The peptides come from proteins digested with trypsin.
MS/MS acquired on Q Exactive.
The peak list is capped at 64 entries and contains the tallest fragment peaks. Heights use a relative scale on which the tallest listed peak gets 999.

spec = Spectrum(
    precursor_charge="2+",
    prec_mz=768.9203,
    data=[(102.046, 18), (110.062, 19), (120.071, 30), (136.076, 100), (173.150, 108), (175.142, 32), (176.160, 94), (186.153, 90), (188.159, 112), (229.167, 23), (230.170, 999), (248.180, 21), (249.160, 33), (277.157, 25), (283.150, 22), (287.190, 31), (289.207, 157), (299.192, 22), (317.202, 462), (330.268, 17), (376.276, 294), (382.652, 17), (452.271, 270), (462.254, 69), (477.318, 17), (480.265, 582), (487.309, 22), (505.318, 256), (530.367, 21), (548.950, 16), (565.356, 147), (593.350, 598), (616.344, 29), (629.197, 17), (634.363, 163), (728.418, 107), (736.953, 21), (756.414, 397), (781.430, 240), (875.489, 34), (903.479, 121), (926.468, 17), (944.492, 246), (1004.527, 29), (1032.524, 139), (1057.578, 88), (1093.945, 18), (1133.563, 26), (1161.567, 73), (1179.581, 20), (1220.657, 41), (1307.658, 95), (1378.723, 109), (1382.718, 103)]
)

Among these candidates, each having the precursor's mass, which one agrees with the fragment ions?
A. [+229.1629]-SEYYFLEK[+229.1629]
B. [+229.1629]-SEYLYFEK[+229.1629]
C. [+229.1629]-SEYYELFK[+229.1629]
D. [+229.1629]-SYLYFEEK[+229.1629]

Best fit: D

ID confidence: confident, 99%
Fragment assignments: 136.076 is immonium Y; 230.170 is tag ion; 249.160 is internal-YL-CO; 277.157 is internal-YL; 289.207 is a1; 317.202 is b1; 376.276 is y1; 452.271 is a2; 462.254 is b2-H2O; 480.265 is b2; 487.309 is y2-H2O; 505.318 is y2; 565.356 is a3; 593.350 is b3; 616.344 is y3-H2O; 634.363 is y3; 728.418 is a4; 756.414 is b4; 781.430 is y4; 875.489 is a5; 903.479 is b5; 944.492 is y5; 1004.527 is a6; 1032.524 is b6; 1057.578 is y6; 1161.567 is b7